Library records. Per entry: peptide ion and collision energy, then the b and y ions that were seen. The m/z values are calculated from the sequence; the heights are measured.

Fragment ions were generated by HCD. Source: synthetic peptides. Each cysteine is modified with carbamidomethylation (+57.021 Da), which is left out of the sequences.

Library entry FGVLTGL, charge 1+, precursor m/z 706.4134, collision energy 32
132.102 30 y1+
189.123 90 y2+
205.097 330 b2+
290.171 190 y3+
304.166 999 b3+
403.255 90 y4+
417.250 90 b4+
518.297 60 b5+
575.319 20 b6+

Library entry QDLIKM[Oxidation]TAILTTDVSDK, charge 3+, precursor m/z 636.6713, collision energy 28
147.113 92 y1+
244.093 92 b2+
262.140 41 y2+
349.172 133 y3+
357.177 133 b3+
373.199 20 b6++
383.185 41 y7++
423.723 51 b7++
439.727 20 y8++
459.242 173 b8++
470.261 71 b4+
515.784 92 b9++
563.267 133 y5+
622.850 10 b11++
664.315 428 y6+
719.877 71 y13++
765.362 999 y7+
776.419 41 y14++
832.961 51 y15++
846.439 20 b7+
878.447 826 y8+
881.451 20 b16++
890.474 41 y16++
917.476 265 b8+
991.531 387 y9+
1030.560 133 b9+
1062.568 41 y10+
1163.615 41 y11+

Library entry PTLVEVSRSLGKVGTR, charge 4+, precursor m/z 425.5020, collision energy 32
175.119 70 y1+
199.108 140 b2+
216.632 50 y4++
276.167 30 y2+
280.679 20 y5++
309.190 20 y6++
312.192 70 b3+
333.188 509 y3+
387.235 40 y11+++
411.260 40 b4+
430.249 50 y12+++
432.257 300 y4+
441.756 20 b8++
456.273 20 b13+++
463.272 150 y13+++
485.272 40 b9++
487.299 20 y9++
500.967 100 y14+++
530.815 160 y10++
534.649 90 y15+++
540.303 30 b5+
560.352 10 y5+
570.325 20 b11++
580.349 320 y11++
617.373 50 y6+
634.372 30 b12++
644.870 999 y12++
694.404 939 y13++
750.946 50 y14++
817.489 20 y8+

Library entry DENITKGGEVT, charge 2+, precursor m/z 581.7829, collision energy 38
120.066 849 y1+
219.134 200 y2+
245.077 999 b2+
359.120 779 b3+
408.198 10 b8++
462.219 20 y5+
472.204 140 b4+
573.251 70 b5+
590.314 150 y6+
691.362 320 y7+
758.368 30 b7+
804.446 60 y8+
815.389 40 b8+
918.489 60 y9+
944.432 130 b9+

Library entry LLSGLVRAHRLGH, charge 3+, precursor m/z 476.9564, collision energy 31
156.077 60 y1+
227.175 60 b2+
473.278 20 y8++
558.331 80 y10++
601.847 999 y11++
658.389 270 y12++

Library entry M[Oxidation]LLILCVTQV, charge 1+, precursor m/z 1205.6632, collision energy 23
347.193 70 y3+
374.211 140 b3+
487.295 250 b4+
600.379 290 b5+
606.292 370 y5+
719.376 390 y6+
760.410 440 b6+
832.460 90 y7+
859.478 999 b7+
945.544 80 y8+
960.526 589 b8+
1088.584 829 b9+

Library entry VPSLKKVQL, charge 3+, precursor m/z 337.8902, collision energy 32
132.102 624 y1+
197.128 375 b2+
260.160 250 y2+
327.221 212 b6++
408.271 500 y7++
456.797 787 y8++
487.324 787 y4+
615.419 999 y5+
653.434 200 b6+
728.503 462 y6+
815.535 861 y7+